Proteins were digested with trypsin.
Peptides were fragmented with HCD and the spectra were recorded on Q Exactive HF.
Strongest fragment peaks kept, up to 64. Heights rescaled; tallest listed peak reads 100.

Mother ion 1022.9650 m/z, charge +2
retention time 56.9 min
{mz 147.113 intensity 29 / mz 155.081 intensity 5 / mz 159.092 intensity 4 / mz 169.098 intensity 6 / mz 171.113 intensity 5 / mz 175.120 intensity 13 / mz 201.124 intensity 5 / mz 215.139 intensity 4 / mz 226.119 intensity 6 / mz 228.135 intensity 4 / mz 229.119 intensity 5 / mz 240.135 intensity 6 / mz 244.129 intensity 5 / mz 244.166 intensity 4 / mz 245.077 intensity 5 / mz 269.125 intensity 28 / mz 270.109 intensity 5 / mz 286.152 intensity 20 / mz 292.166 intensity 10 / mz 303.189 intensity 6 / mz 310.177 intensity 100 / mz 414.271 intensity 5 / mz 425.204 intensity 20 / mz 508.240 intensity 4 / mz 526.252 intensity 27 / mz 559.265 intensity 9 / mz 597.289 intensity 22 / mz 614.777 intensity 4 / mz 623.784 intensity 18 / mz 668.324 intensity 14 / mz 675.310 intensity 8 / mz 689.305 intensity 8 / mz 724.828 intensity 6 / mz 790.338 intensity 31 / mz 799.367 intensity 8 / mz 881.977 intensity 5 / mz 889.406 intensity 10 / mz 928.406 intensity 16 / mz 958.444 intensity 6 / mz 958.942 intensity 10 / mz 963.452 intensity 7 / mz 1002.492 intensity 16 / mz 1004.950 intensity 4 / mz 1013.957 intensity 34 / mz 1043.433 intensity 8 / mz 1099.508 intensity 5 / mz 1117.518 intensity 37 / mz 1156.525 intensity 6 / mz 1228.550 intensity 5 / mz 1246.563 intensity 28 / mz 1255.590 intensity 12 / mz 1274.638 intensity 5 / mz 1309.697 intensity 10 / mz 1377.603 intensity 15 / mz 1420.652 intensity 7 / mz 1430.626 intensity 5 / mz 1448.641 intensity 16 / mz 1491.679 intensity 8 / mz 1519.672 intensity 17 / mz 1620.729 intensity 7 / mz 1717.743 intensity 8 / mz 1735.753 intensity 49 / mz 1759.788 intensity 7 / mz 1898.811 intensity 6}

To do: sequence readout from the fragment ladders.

Precursor record: m/z 1022.9650 | charge 2+ | neutral mass 2043.915 Da.

y fragments, read from the C-terminus, starting with one water and one proton (19.018):
y1 147.113: +128.095 = K
y2 310.177: +163.064 = Y
y3 425.204: +115.027 = D
y4 526.252: +101.048 = T
y5 597.289: +71.037 = A
y6 668.324: +71.035 = A
y7 799.367: +131.043 = M
y8 928.406: +129.039 = E
y9 1043.433: +115.027 = D
y10 1156.525: +113.092 = L/I
y11 1255.590: +99.065 = V
y? 1759.788: +504.198 = unidentified residues
Delta (MH+ - last y): 285.13 = possibly E + R, or V + W

The b series is read from the N-terminus and starts from a proton (1.007):
b2 286.152: +285.145 = possibly E + R, or V + W
b? 675.310: +389.158 = unidentified residues
b? 790.338: +115.028 = D
b? 889.406: +99.068 = V
b? 1002.492: +113.086 = L/I
b? 1117.518: +115.026 = D
b? 1246.563: +129.045 = E
b? 1377.603: +131.040 = M
b? 1448.641: +71.038 = A
b? 1519.672: +71.031 = A
b? 1620.729: +101.057 = T
b? 1735.753: +115.024 = D
b? 1898.811: +163.058 = Y
What remains between the final b ion and the whole peptide (MH+, less water)? 128.10 = K

What the steps support is {285.145}{389.158}DVLDEMAATDYK; they leave the rest open. L stands for leucine or isoleucine, which have the same mass.

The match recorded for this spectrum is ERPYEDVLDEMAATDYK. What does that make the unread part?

285.145 Da is ER, whose residues add up to 285.144.
389.158 Da is PYE, whose residues add up to 389.159.
The peptide's calculated mass is 2043.910 Da.

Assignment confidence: almost certain
Assignments: 147.113 y1+, 310.177 y2+, 425.204 y3+, 526.252 y4+, 597.289 y5+, 668.324 y6+, 799.367 y7+, 928.406 y8+, 1043.433 y9+, 1156.525 y10+, 1255.590 y11+, 1759.788 y15+, 958.444 y16++, 286.152 b2+, 675.310 b5+, 790.338 b6+, 889.406 b7+, 1002.492 b8+, 1117.518 b9+, 559.265 b9++, 1246.563 b10+, 623.784 b10++, 1377.603 b11+, 689.305 b11++, 1448.641 b12+, 724.828 b12++, 1519.672 b13+, 1620.729 b14+, 1735.753 b15+, 1898.811 b16+, 292.166 y2-H2O+, 508.240 y4-H2O+, 269.125 b2-NH3+, 1099.508 b9-H2O+, 1228.550 b10-H2O+, 614.777 b10-H2O++, 1430.626 b12-H2O+, 1717.743 b15-H2O+, 1420.652 a12+, 1491.679 a13+, 1013.957 p-H2O++, 201.124 int. LD-CO, 226.119 int. AAT-H2O, 229.119 int. LD, 244.129 int. AAT, 245.077 int. ED, 958.942 y16++ M+1